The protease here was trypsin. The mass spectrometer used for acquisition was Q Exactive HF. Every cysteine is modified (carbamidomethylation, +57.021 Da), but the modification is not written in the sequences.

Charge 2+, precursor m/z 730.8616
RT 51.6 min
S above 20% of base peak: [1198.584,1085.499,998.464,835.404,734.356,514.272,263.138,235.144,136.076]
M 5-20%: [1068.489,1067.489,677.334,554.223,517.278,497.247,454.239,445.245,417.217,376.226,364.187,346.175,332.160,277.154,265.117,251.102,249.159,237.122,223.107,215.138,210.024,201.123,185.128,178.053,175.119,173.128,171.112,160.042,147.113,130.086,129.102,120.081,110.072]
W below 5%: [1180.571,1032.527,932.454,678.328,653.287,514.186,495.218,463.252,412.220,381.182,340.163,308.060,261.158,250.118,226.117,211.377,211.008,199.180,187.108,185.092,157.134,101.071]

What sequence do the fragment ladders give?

Taking the precursor at m/z 730.8616 with its charge of 2+, we get a neutral mass of 1459.709 Da.

y series, read from the C-terminus, beginning at water plus a proton (19.018):
y1 175.119: +156.101 = R
y 417.217: +242.098 = a gap consistent with N + Q
y 514.272: +97.055 = P
y 677.334: +163.062 = Y
y 734.356: +57.022 = G
y 835.404: +101.048 = T
y 998.464: +163.060 = Y
y 1085.499: +87.035 = S
y 1198.584: +113.085 = L/I
MH+ - last y ion: 262.13 = a gap consistent with V + Y

The b-ion series, read from the N-terminus, with a start of 1.007 (one proton):
b2 263.138: +262.131 = a gap consistent with V + Y
b3 376.226: +113.088 = L/I
b4 463.252: +87.026 = S

Combined: [262.131]LSYTGYP[242.098]R. These steps give only the mass of each gap. Any L could be I.

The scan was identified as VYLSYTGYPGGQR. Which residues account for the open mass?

The gap of 262.131 is VY, calculated 262.132.
The gap of 242.098 is GGQ, calculated 242.102.
Whole peptide: calculated 1459.710 Da, measured 1459.709.

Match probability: 99%
Annotated peaks:
- a2, 235.144
- Imm-Y, 136.076
- b2, 263.138
- y10, 1085.499
- y5, 514.272
- y8, 835.404
- y7, 734.356
- y11, 1198.584
- y9, 998.464
- y5-NH3, 497.247
- y6, 677.334
- int(YLS-H2O), 346.175
- int(YL-CO), 249.159
- y1, 175.119
- int(LS), 201.123
- int(YL), 277.154
- int(LS-CO), 173.128
- b3, 376.226
- int(YLS), 364.187
- b4-H2O, 445.245
- int(YT-CO), 237.122
- int(YT), 265.117
- y10-H2O isotope, 1068.489
- int(SY), 251.102
- y4, 417.217
- int(SY-CO), 223.107
- y10-H2O, 1067.489
- y11-H2O, 1180.571
- b4, 463.252
- int(PGGQ), 340.163
- Imm-Q, 101.071